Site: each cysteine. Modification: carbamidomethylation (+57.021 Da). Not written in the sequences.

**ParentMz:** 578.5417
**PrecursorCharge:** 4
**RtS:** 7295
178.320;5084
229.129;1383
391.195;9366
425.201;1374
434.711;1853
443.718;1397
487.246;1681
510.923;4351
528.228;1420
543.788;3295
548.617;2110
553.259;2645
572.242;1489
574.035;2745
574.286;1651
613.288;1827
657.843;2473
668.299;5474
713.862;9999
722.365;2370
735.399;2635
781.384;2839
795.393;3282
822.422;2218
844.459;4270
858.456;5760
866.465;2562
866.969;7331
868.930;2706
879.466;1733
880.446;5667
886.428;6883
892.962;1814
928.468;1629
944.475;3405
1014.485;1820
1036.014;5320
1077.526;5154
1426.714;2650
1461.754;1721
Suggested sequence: SHQSDLISEDILAYLGQHER, 99%
Theoretical neutral mass: 2310.1240 Da | Precursor error: +5.9 ppm | Bond coverage: 14 of 19 | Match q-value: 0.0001 | Precursor neutral mass: 2310.138 Da | Order not fixed by the main ion series: S1-H2, Q3-S4, D10-I11, L15-G16, H18-E19
Peak labels: b7^2 (391.195) | z3 (425.201) | b8^2 (434.711) | z7^2 (443.718) | y8^2 (487.246) | y13^3 (510.923) | y9^2 (543.788) | y14^3 (548.617) | z4 (553.259) | c5 (572.242) | precursor-H2O^4 (574.035) | precursor-NH3^4 (574.286) | b11^2 (613.288) | y11^2 (657.843) | b6 (668.299) | c13^2 (713.862) | y12^2 (722.365) | b7 (781.384) | c14^2 (795.393) | y14^2 (822.422) | c16^2 (880.446) | z7 (886.428) | z16^2 (928.468) | c17^2 (944.475) | c9 (1014.485) | z18^2 (1036.014) | c19^2 (1077.526) | c13 (1426.714)

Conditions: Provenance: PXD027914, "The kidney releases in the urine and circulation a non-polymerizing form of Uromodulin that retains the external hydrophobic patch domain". Sample details: organism: Homo sapiens; method: Orbitrap Fusion Lumos, trypsin digest, EThcD. Proteins were digested with trypsin. The technique used to fragment the peptides was EThcD.